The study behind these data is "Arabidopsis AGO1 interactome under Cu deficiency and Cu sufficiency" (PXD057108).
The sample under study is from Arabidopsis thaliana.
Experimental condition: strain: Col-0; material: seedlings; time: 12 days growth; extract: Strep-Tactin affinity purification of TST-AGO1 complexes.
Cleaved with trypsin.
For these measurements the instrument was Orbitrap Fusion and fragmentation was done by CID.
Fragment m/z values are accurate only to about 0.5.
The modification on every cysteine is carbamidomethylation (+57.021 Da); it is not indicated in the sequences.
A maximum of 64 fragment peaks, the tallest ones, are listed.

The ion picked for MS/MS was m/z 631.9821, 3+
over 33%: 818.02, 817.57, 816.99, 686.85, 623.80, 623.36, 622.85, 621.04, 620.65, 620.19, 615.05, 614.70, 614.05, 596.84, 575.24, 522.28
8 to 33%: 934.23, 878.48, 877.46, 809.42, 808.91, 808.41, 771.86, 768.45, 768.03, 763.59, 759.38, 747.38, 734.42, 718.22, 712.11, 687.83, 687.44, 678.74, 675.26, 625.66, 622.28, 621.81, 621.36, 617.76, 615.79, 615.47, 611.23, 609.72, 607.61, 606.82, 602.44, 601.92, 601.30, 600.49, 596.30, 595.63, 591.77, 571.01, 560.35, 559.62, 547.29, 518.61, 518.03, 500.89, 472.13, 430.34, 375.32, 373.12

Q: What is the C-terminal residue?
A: That is lysine (K).

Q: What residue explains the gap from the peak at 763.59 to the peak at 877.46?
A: Taking the difference yields 113.87, in agreement with asparagine (N), residue mass 114.04.

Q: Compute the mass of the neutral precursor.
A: 1892.924 Da, the result of (m/z minus 1.00728) times 3.

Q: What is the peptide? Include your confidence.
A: TCVDRINSANQIFNNK
Conf.: almost certain

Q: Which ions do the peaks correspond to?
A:
mz,ion
375.32,y3
522.28,y4
763.59,y6
877.46,y7
518.03,y9 2+
575.24,y10 2+
816.99,y14 2+
686.85,b12 2+

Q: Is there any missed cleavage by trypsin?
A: The enzyme failed to cut after R5, giving a count of 1.

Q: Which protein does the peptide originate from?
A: GDSL esterase/lipase At1g29670 (At1g29670, Q9C7N4), residues 238 to 253 (shared; other genes: 2).

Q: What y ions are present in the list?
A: y3, y4, y6, y7, y9, y10 and y14.

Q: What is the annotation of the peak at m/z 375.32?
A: The ion observed at m/z 375.32 is y3. It represents the last 3 residues (NNK), charge 1+.